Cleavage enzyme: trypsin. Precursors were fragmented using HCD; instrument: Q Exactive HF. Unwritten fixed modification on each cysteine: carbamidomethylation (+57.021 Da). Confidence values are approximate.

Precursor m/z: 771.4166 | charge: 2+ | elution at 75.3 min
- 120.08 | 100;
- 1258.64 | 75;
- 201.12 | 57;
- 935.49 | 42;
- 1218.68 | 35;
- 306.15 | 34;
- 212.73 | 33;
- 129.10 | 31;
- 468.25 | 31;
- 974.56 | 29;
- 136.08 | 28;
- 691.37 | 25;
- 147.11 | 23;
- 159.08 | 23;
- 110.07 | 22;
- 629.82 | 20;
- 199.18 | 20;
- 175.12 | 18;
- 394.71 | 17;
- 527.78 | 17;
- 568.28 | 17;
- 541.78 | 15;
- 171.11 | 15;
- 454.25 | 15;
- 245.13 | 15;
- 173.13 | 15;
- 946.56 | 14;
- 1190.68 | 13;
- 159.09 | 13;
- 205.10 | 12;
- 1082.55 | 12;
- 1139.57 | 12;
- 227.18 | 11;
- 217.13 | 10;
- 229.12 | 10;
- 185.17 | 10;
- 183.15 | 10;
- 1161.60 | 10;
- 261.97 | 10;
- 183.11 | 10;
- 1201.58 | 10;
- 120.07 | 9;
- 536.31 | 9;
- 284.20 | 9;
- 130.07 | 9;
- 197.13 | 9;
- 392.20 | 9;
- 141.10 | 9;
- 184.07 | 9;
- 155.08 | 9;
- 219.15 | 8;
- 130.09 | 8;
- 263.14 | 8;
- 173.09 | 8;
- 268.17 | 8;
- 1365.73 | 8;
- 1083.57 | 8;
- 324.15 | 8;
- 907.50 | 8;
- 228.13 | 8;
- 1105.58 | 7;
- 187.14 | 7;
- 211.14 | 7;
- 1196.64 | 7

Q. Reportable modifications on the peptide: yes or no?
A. No reportable modification.

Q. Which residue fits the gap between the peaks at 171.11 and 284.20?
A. Subtraction gives 113.09, which matches the residue mass of leucine or isoleucine (L/I) (113.08).

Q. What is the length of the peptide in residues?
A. The peptide is 14 residues long.

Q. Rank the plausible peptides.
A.
1. LGIPGPRPWPFFGT (confidence 0.99)

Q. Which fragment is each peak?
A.
m/z 120.07: y1+
m/z 324.15: y3+
m/z 568.28: y5+
m/z 1161.60: y10+
m/z 1258.64: y11+
m/z 629.82: y11++
m/z 171.11: b2+
m/z 284.20: b3+
m/z 974.56: b9+
m/z 536.31: b10++
m/z 1218.68: b11+
m/z 159.08: y2-H2O+
m/z 306.15: y3-H2O+
m/z 946.56: a9+
m/z 1190.68: a11+
m/z 268.17: int. GIP
m/z 392.20: int. PFF
m/z 691.37: int. PGPRPW
m/z 120.08: imm F
m/z 159.09: imm W

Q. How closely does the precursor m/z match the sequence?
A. Since the calculated m/z is 771.4168, the error works out to -0.3 ppm.

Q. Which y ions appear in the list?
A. y1, y3, y5, y10 and y11.

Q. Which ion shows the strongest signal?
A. m/z 120.08 = imm F; the immonium ion of phenylalanine.

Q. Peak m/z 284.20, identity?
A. m/z 284.20 is labelled b3+, which refers to the first 3 residues (LGI), charge 1+.